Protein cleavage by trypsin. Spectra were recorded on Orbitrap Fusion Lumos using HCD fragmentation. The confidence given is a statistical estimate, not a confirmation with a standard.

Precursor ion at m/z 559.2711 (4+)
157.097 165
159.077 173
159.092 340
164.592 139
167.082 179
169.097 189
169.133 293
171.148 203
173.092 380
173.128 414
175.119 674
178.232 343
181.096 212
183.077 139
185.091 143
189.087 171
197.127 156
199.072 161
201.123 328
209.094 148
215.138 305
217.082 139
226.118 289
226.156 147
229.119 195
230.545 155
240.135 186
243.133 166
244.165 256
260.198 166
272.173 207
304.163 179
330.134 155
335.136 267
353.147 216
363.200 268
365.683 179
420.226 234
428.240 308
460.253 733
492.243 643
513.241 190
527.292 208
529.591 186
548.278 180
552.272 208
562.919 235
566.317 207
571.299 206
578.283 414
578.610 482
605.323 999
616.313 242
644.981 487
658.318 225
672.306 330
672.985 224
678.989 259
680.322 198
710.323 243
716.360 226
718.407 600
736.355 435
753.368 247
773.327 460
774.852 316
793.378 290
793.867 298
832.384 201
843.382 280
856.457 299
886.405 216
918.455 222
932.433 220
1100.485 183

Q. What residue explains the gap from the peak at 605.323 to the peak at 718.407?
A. Delta = 113.084; match: leucine or isoleucine (L/I) (residue mass 113.084).

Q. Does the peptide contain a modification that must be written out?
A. No, there is none to report.

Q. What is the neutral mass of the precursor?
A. Neutral mass: 2233.055 Da; formula: (m/z − 1.00728) × 4.

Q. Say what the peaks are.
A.
  605.323 y5+
  175.119 y1+
  492.243 y4+
  718.407 y6+
  644.981 y16+++
  736.355 y12++
  578.283 y14+++
  173.092 a2+
  672.306 y11++
  428.240 y7++
  793.378 y13++
  363.200 y3+
  658.318 b17+++
  548.278 y9-H2O++
  183.077 b2-H2O+

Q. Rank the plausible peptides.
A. EATSLFNKDDEEHLLETSR [confident]

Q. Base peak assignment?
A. The annotation at m/z 605.323 is y5+, which stands for the last 5 residues (LETSR), charge 1+.

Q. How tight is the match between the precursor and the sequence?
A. Referenced to the computed m/z of 559.2697, the error is +2.4 ppm.

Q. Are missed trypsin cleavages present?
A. missed=1; after K8.

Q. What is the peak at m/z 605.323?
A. The peak at m/z 605.323 is the ion y5+, which here means the last 5 residues (LETSR), charge 1+.